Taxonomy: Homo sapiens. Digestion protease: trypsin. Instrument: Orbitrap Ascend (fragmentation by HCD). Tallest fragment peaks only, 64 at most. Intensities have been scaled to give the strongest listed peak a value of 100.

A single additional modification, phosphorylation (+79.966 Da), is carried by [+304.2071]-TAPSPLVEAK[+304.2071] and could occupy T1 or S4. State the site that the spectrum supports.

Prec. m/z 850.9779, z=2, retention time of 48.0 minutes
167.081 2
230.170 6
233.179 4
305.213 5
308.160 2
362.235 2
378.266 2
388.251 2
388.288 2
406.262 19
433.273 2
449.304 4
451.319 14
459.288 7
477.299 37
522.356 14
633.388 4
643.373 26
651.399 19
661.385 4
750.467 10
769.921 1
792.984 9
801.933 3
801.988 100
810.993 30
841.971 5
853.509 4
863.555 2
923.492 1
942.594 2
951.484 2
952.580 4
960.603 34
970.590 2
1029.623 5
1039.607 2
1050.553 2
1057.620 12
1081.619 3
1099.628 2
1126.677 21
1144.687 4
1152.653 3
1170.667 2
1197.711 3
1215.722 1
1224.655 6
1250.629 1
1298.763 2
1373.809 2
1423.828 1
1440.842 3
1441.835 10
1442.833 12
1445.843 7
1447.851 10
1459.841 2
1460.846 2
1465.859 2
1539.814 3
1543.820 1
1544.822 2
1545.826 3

S4, not T1, is consistent with b1 at 406.262, b2 at 477.299 and y8 at 1224.655. site: S4 | peptide: [+304.2071]-TAPS[+79.9663]PLVEAK[+304.2071].

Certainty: 99%
Annotation: 305.213 intact tag, 378.266 a1, 406.262 b1, 449.304 a2, 451.319 y1, 459.288 b2-H2O, 477.299 b2, 522.356 y2, 633.388 y3-H2O, 643.373 b4-H3PO4, 651.399 y3, 750.467 y4, 801.988 precursor-H3PO4(2+), 841.971 precursor-H2O(2+), 853.509 b6-H3PO4, 863.555 y5, 923.492 a6, 942.594 y6-H2O, 951.484 b6, 952.580 b7-H3PO4, 960.603 y6, 1029.623 y7-H3PO4, 1050.553 b7, 1081.619 b8-H3PO4, 1126.677 y8-H3PO4, 1152.653 b9-H3PO4, 1197.711 y9-H3PO4, 1224.655 y8, 1250.629 b9